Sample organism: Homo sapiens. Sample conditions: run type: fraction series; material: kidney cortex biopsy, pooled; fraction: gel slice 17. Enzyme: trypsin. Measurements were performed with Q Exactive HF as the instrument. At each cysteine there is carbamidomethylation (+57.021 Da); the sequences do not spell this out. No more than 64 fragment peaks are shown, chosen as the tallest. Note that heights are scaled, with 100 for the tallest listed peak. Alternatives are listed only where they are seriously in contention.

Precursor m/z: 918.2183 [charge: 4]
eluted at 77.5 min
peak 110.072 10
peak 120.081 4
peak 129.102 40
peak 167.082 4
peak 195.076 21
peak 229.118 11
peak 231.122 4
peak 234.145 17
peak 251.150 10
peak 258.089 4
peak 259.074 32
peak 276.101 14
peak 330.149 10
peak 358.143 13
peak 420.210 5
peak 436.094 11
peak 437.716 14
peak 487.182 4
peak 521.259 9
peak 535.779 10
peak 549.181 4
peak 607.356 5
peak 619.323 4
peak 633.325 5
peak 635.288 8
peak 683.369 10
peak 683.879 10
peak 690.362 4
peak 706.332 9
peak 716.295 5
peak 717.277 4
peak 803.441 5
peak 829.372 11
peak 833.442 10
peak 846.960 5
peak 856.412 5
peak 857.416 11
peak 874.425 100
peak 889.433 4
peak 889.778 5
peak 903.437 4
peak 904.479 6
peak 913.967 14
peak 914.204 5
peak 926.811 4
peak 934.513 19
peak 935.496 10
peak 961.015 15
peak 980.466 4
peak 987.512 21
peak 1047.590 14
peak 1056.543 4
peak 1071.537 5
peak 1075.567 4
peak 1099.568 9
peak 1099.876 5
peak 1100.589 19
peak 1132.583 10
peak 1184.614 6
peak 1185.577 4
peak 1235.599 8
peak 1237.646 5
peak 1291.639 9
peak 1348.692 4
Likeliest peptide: QM(ox)VETELKLICCDILDVLDKHLIPAANTGESK 90%
Calculated mass: 3668.8464 Da
Intensity explained: 71%
Protein match: 14-3-3 protein epsilon (YWHAE, P62258)
Measured neutral mass: 3668.844 Da
Order not shown by the fragments: Q1-M2, V3-L9, I10-I14, V17-D19, P24-A25, G29-E30, S31-K32
Explained peaks:
234.145	y2
420.210	y4
521.259	y5
635.288	y6
706.332	y7
874.425	y9
437.716	y9^2
987.512	y10
1100.589	y11
1237.646	y12
619.323	y12^2
683.369	y13^2
846.960	y16^2
904.479	y17^2
961.015	y18^2
1291.639	y23^2
276.101	b2
857.416	b21^3
129.102	y1-H2O
856.412	y9-H2O
1348.692	y13-NH3
258.089	b2-H2O
259.074	b2-NH3
358.143	b3-NH3
487.182	b4-NH3
716.295	b6-H2O
717.277	b6-NH3
829.372	b7-H2O
1071.537	b9-NH3
535.779	b9-H2O^2
1184.614	b10-NH3
980.466	b16-H2O^2
913.967	precursor-NH3^4
229.118	int. VE
251.150	int. HL
436.094	int. CCD
110.072	imm(H)